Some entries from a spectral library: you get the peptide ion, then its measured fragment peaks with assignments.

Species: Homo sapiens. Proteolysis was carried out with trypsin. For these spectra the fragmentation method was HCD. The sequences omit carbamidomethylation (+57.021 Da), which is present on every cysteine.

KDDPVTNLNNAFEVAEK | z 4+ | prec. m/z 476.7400
183.113 = 96 = int. VT-H2O
183.149 = 111
187.108 = 92
187.144 = 315
197.128 = 125 = int. PV
199.180 = 85
200.139 = 130 = int. NL-CO
201.087 = 81 = int. AE
201.124 = 136 = int. VT
211.144 = 99
215.139 = 139
216.098 = 277 = int. TN
226.083 = 58
226.118 = 80 = b2-H2O
228.134 = 146 = int. NL
229.093 = 70 = int. NN
229.118 = 110 = int. EV
240.134 = 107
244.129 = 138 = b2
249.123 = 94 = int. FE-CO
255.631 = 68
258.145 = 208 = y2-H2O
264.145 = 231
276.155 = 207 = y2
277.118 = 184 = int. FE
300.128 = 77 = int. NNA
300.158 = 41 = int. EVA
311.172 = 62
313.150 = 240
323.134 = 76
325.150 = 76
329.181 = 80 = y3-H2O
337.695 = 71
341.145 = 288 = b3-H2O
341.183 = 56
342.177 = 67 = int. NLN
347.193 = 541 = y3
353.182 = 38
359.156 = 466 = b3
376.189 = 69 = int. FEV
389.251 = 307
416.259 = 85
421.545 = 106
426.198 = 76
429.195 = 40 = int. EVAE
438.198 = 94 = b4-H2O
445.252 = 266
446.261 = 586 = y4
456.209 = 706 = b4
458.219 = 89
459.280 = 186
468.231 = 91
494.912 = 39
502.336 = 167
523.217 = 66
537.267 = 67 = b5-H2O
539.159 = 45
539.251 = 85
540.244 = 93
547.268 = 78 = b10-H2O^2
547.760 = 134 = b10-NH3^2
555.277 = 541 = b5
557.291 = 267 = y5-H2O
558.341 = 167
573.333 = 39
575.303 = 681 = y5
583.333 = 90
591.790 = 83 = b11^2
595.267 = 41
596.275 = 85
611.276 = 84
614.347 = 86
628.309 = 83
638.311 = 75 = b6-H2O
653.318 = 39
656.326 = 97 = b6
664.331 = 41
664.865 = 140
674.382 = 227
691.324 = 68
692.323 = 143
709.359 = 40
722.372 = 1000 = y6
727.424 = 100
736.438 = 129
737.421 = 90
741.367 = 88
741.868 = 97
744.427 = 63
752.374 = 89
753.337 = 134 = b7-NH3
770.366 = 194 = b7
793.409 = 178 = y7
805.404 = 103
873.488 = 60
883.447 = 118 = b8
907.449 = 175 = y8
997.494 = 113 = b9
1021.495 = 225 = y9
1134.576 = 100 = y10
Match probability: 99%

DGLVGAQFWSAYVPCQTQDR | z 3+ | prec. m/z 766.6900
101.071 = 81 = Q immonium
102.055 = 32
104.053 = 29
110.072 = 127
115.087 = 67
120.081 = 526 = F immonium
129.066 = 34 = int. GA
129.102 = 338 = int. VG-CO
129.111 = 29
130.065 = 85
130.086 = 124
136.076 = 787 = Y immonium
141.066 = 23
143.117 = 24 = int. GL-CO
147.113 = 163
155.081 = 30
157.097 = 27 = int. VG
157.133 = 25
158.094 = 24 = y1-NH3
159.092 = 140 = W immonium
167.081 = 26
171.113 = 30 = int. GL
173.056 = 22 = b2
173.129 = 80
175.119 = 293 = y1
183.149 = 32
185.164 = 23
187.144 = 24
197.129 = 31 = int. VP
199.108 = 26
199.181 = 62
201.123 = 74
207.111 = 22 = int. AY-CO
210.025 = 67
211.144 = 27
212.103 = 23
213.087 = 37
215.139 = 65
219.113 = 22
227.102 = 38
227.175 = 28
228.134 = 24 = int. VGA
229.117 = 55
230.096 = 68 = int. PC-CO
231.114 = 24
233.164 = 23
235.106 = 22 = int. AY
240.097 = 28
242.149 = 23
243.133 = 71
244.165 = 38
245.076 = 27
253.094 = 39
255.111 = 22
257.125 = 70 = int. GAQ
258.090 = 76 = int. PC
258.145 = 109 = a3
261.161 = 26
277.116 = 24
278.152 = 26
284.123 = 76
286.140 = 242 = b3
325.187 = 23
328.116 = 27
356.193 = 23 = int. VGAQ
385.205 = 38 = b4
386.146 = 71
404.195 = 34 = int. GAQF
440.263 = 24
452.701 = 244 = y7^2
458.187 = 23
477.248 = 32
505.240 = 23
513.259 = 29
519.252 = 79 = y4
522.302 = 28
570.260 = 22
578.310 = 23
590.273 = 37
630.289 = 36 = y5-NH3
647.319 = 118
648.311 = 30
677.294 = 22
690.388 = 25
730.271 = 31
788.392 = 37 = b8
807.341 = 159 = y6
813.383 = 29
848.413 = 32
866.419 = 25
886.382 = 33 = y7-H2O
887.367 = 33 = y7-NH3
904.395 = 1000 = y7
948.471 = 24
966.467 = 24
1003.462 = 91 = y8
1088.576 = 22
1166.523 = 39 = y9
1237.536 = 35
1324.585 = 27 = y11
Match probability: 99%

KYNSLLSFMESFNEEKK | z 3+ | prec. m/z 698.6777
101.072 = 51
102.056 = 108 = E immonium
103.055 = 45
104.053 = 411 = M immonium
110.072 = 70
120.081 = 1000 = F immonium
129.103 = 427 = y1-H2O
130.087 = 88 = y1-NH3
136.076 = 608 = Y immonium
143.118 = 51
147.113 = 136 = y1
157.134 = 33
159.092 = 39
166.087 = 319
171.113 = 53
173.129 = 59 = int. SL-CO
175.090 = 40
175.119 = 91
183.113 = 33 = int. SL-H2O
185.129 = 30
185.165 = 32
187.145 = 46
197.129 = 42
199.181 = 58
200.140 = 47
201.124 = 96 = int. SL
203.085 = 74
207.113 = 91 = int. SF-CO
213.160 = 31
215.139 = 42
219.113 = 31
221.855 = 50
221.868 = 39
228.135 = 35
229.119 = 38
235.109 = 54 = int. SF
237.124 = 244
240.134 = 61
242.150 = 46
244.094 = 35 = int. NE
244.166 = 37
249.160 = 41
251.122 = 43
258.146 = 40 = y4-H2O^2
261.091 = 42 = int. ME
275.208 = 107 = y2
310.115 = 56
315.167 = 48 = y5-H2O^2
369.182 = 55
386.241 = 29 = y3-H2O
394.720 = 42 = b7-H2O^2
402.214 = 36
404.251 = 34 = y3
409.184 = 71
433.705 = 150
441.222 = 58 = y7^2
493.242 = 40 = b4
496.217 = 42
496.740 = 48 = y8-H2O^2
501.240 = 55
515.237 = 75
533.293 = 52 = y4
571.266 = 58 = y9^2
591.292 = 47
600.365 = 68
606.325 = 108 = b5
609.301 = 55
613.390 = 54
625.389 = 37
628.357 = 360
644.800 = 42 = y10^2
647.336 = 122 = y5
681.420 = 50
682.406 = 106
688.319 = 32 = y11^2
690.831 = 48
693.008 = 43 = p-NH3^3
701.399 = 31 = b6-H2O
719.412 = 108 = b6
737.359 = 96
788.432 = 114 = b7-H2O
794.407 = 127 = y6
806.443 = 170 = b7
866.401 = 477
881.436 = 281 = y7
901.941 = 33 = y15^2
935.505 = 50 = b8-H2O
936.492 = 39 = b8-NH3
953.511 = 214 = b8
983.468 = 39 = y16^2
992.469 = 73 = y8-H2O
1001.469 = 39
1010.481 = 305 = y8
1029.464 = 375
1084.557 = 58 = b9
1141.523 = 167 = y9
1160.506 = 80
1231.549 = 35
1288.590 = 35 = y10
1375.627 = 72 = y11
Match probability: 99%